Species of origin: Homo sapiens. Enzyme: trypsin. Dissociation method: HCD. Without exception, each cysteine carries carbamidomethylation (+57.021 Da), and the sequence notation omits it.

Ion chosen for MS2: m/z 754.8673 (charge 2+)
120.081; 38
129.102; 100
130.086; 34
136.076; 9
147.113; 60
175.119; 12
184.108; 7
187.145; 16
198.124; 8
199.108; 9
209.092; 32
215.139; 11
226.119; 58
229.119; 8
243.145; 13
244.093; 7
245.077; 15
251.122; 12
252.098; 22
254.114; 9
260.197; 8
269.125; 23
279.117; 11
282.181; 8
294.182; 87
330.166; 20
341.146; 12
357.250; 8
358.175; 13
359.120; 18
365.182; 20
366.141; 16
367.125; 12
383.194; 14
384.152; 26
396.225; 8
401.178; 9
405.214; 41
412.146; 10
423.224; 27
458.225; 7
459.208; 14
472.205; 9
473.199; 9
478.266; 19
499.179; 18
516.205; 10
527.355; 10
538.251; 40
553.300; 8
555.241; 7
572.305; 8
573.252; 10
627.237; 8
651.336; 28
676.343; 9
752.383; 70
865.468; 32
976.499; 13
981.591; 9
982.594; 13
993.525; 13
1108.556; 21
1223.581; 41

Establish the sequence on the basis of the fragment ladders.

The precursor m/z of 754.8673 at charge 2+ translates to a neutral mass of 1507.720 Da.

The y ladder begins at 19.018 (water plus a proton) and is read from the C-terminus:
y1 147.113: +128.095 = K
y2 294.182: +147.069 = F
y3 423.224: +129.042 = E
y4 538.251: +115.027 = D
y5 651.336: +113.085 = L/I
y6 752.383: +101.047 = T
y7 865.468: +113.085 = L/I
y8 993.525: +128.057 = Q
y9 1108.556: +115.031 = D
y10 1223.581: +115.025 = D
Gap between the last y ion and the whole peptide (MH+): 285.15 = a gap consistent with E + R, or V + W

b ions read from the N-terminal end; the starting point is a proton (1.007):
b? 401.178: +400.171 = an unassigned stretch
b? 516.205: +115.027 = D

Putting the steps together: <285.15>DDQLTLDEFK. This is not a full sequence. I and L are not distinguished.

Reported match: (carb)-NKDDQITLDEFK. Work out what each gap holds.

- (carb)-NK: calculated 285.144, observed 285.15
The peptide's calculated mass is 1507.715 Da.

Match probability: 99%
What each peak is: 147.113 = y1 +K, 294.182 = y2 +F, 423.224 = y3 +E, 538.251 = y4 +D, 651.336 = y5 +L, 752.383 = y6 +T, 865.468 = y7 +I, 993.525 = y8 +Q, 1108.556 = y9 +D, 1223.581 = y10 +D, 676.343 = y11^2 +K, 401.178 = b3 +(carb)-NKD, 516.205 = b4 +D, 129.102 = y1-H2O, 130.086 = y1-NH3, 405.214 = y3-H2O, 976.499 = y8-NH3, 269.125 = b2-NH3, 384.152 = b3-NH3, 499.179 = b4-NH3, 627.237 = b5-NH3, 187.145 = internal IT-CO, 215.139 = internal IT, 229.119 = internal LD, 244.093 = internal DQ, 245.077 = internal DE, 330.166 = internal TLD, 359.120 = internal DDQ, 458.225 = internal DQIT, 459.208 = internal TLDE, 472.205 = internal DDQI, 120.081 = F immonium